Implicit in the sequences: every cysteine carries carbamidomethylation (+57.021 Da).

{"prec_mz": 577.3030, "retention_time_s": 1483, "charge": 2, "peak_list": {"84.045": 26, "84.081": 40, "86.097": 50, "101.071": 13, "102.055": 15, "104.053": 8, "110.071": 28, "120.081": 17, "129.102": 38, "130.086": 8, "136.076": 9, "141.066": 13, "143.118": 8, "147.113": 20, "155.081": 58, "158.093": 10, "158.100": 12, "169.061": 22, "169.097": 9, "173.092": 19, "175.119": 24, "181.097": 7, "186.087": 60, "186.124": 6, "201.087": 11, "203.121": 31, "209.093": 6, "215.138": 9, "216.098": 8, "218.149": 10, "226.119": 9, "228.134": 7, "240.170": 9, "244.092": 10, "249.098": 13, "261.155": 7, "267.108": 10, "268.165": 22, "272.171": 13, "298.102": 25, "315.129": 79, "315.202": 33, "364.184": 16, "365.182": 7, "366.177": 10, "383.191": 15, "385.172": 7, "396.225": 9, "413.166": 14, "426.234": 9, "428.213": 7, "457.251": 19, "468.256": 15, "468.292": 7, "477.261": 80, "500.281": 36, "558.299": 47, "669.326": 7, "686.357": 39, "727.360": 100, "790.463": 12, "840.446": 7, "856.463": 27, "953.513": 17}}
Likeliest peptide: AEPGLQTGQPR (very high, 99%)
Error: +2.3 ppm | Explained intensity: 35% | Bonds covered: 7 of 10 | Taxon: Sparus aurata | Neutral mass: 1152.591 Da
Peak annotations:
* 477.261 = y9++
* 86.097 = Imm-L/I
* 558.299 = y5
* 686.357 = y6
* 856.463 = y8
* 84.045 = Imm-E-H2O
* 175.119 = y1
* 268.165 = internal PGL
* 457.251 = y4
* 173.092 = a2
* 953.513 = y9
* 102.055 = Imm-E
* 468.256 = y9-H2O++
* 101.071 = Imm-Q
* 272.171 = y2
* 201.087 = b2
* 158.093 = y1-NH3
* 396.225 = internal PGLQ
* 669.326 = y6-NH3

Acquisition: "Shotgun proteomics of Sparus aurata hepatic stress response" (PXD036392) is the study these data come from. The sample derives from Sparus aurata. Label-free shotgun proteomics of gilthead seabream liver to characterise the hepatic stress response. Three separate trials (overcrowding, repeated net handling with air exposure, and hypoxia) each compared a control group with a challenged group in triplicate tanks, with two fish sampled per tank. Sample conditions: material: liver; trial: net handling; time: 45 days. Digest: trypsin. Tandem mass spectra were obtained on Q Exactive.